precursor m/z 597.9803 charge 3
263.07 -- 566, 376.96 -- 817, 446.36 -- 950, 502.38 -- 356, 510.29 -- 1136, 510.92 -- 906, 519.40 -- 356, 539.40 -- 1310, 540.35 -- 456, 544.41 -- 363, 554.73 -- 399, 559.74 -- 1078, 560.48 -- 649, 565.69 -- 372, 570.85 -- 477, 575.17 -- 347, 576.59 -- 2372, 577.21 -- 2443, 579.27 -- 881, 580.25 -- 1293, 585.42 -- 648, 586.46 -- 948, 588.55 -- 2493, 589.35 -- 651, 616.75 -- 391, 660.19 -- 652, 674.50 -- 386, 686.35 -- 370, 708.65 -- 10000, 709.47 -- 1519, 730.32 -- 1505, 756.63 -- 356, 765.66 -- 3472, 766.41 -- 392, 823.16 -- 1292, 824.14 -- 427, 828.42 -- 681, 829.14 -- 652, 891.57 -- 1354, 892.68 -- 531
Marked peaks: 502.38 y4 | 891.57 y7 | 446.36 y7^2+ | 510.29 y8^2+ | 559.74 y9^2+ | 660.19 y11^2+ | 708.65 y12^2+ | 765.66 y13^2+ | 823.16 y14^2+ | 263.07 b2 | 376.96 b3 | 892.68 y7 isotope
Interpretation: M[+15.9949]DNPSIVKPYELITR (99%)
Calculated mass: 1790.9237 Da; Precursor error: -2.6 ppm; Share of listed intensity explained: 48%; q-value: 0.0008; Order not fixed by the main ion series: S5-I6, P9-E11, L12-R15

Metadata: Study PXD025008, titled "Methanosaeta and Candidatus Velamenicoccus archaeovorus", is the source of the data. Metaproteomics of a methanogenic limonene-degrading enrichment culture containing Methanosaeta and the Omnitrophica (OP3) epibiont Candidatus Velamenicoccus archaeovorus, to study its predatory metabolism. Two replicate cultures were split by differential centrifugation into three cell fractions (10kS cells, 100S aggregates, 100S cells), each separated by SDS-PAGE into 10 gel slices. Experimental condition: run type: fraction series; organism: Methanosaeta and Candidatus Velamenicoccus archaeovorus (enrichment culture); material: cells; medium: methanogenic medium with limonene as carbon source; fraction: gel slice 01. The protease used was trypsin. MS/MS on LTQ Orbitrap Velos, fragmentation by CID. Low-resolution MS/MS; allow 0.5 m/z on fragment masses.